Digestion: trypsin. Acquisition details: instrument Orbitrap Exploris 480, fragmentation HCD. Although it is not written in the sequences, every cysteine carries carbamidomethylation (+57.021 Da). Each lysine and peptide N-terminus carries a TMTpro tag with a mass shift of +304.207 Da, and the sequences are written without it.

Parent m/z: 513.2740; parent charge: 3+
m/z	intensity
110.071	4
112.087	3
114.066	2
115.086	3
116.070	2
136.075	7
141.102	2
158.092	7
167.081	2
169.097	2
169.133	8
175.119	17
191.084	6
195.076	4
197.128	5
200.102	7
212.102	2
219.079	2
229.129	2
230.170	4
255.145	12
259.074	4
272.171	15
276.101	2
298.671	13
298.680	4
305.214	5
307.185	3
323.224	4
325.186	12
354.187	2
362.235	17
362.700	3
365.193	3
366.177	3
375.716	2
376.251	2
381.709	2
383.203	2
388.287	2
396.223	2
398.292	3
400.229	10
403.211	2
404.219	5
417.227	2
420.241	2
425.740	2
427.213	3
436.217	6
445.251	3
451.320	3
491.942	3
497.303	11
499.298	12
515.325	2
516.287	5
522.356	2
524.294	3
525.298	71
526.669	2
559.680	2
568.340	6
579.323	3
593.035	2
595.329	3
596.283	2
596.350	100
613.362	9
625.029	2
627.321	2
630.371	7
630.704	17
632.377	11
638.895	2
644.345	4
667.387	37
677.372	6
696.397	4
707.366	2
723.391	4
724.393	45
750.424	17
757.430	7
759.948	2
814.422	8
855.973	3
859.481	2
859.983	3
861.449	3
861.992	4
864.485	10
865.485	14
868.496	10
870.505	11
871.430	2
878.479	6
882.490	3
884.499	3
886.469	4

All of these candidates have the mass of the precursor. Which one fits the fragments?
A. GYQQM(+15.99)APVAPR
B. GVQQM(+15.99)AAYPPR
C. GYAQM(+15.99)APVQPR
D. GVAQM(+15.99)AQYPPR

GYAQM(+15.99)APVQPR (C). b and y ions matched: 4 for A, 3 for B, 12 for C and 4 for D.

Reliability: very high
Fragment matches: 112.087: imm(R-NH3) | 136.075: imm(Y) | 141.102: internal AP-CO | 158.092: y1-NH3 | 169.097: internal AP | 169.133: internal PV-CO | 175.119: y1 | 191.084: internal M(+15.99)A-CO | 197.128: internal PV | 200.102: internal AQ | 219.079: internal M(+15.99)A | 255.145: y2-NH3 | 272.171: y2 | 276.101: internal QM(+15.99) | 298.680: y5 2+ | 305.214: whole tag | 325.186: internal PVQ | 362.235: b1 | 383.203: y3-NH3 | 396.223: internal APVQ | 400.229: y3 | 491.942: parent-CH4SO 3+ | 497.303: a2 | 499.298: y4 | 525.298: b2 | 568.340: a3 | 579.323: y5-NH3 | 596.350: y5 | 667.387: y6 | 696.397: a4 | 707.366: b4-NH3 | 724.393: b4 | 750.424: y7-CH4SO | 814.422: y7 | 871.430: b5 | 878.479: y8-CH4SO
Probably mixed in: ARLSKELQAAQAR (4+), giving 445.251: y4 | 516.287: y5 | 644.345: y6 | 757.430: y7 | 886.469: y8